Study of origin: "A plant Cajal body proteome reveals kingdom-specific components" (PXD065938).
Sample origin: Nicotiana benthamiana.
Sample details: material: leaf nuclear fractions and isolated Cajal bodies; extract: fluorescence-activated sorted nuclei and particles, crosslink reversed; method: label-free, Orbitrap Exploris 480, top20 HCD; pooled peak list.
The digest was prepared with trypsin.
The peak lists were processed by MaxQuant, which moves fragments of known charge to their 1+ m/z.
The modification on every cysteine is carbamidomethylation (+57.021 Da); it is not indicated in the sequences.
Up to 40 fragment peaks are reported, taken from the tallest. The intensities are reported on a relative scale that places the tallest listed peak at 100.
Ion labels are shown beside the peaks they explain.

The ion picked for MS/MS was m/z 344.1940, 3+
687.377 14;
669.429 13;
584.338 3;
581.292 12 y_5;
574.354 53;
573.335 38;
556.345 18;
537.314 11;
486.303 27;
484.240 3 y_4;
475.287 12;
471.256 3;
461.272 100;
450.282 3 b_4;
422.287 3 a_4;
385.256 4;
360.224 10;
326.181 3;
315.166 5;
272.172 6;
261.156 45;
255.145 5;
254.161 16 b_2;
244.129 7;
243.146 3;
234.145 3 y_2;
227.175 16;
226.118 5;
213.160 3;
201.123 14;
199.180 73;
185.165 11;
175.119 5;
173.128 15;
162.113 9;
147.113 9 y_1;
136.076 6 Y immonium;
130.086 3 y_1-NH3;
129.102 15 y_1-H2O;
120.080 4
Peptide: RPPVPSYSK (prob. 0.90)
Modified residues: none | Elemental formula: C47H75N13O13 | Calculated mass: 1029.5607 Da | Error: -0.5 ppm | Intensity explained: 12% | Bond coverage: 5 of 8 | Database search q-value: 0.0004 | Neutral mass: 1029.560 Da | Residues whose order the peaks leave open: R1-P2, P3-V4, S6-Y7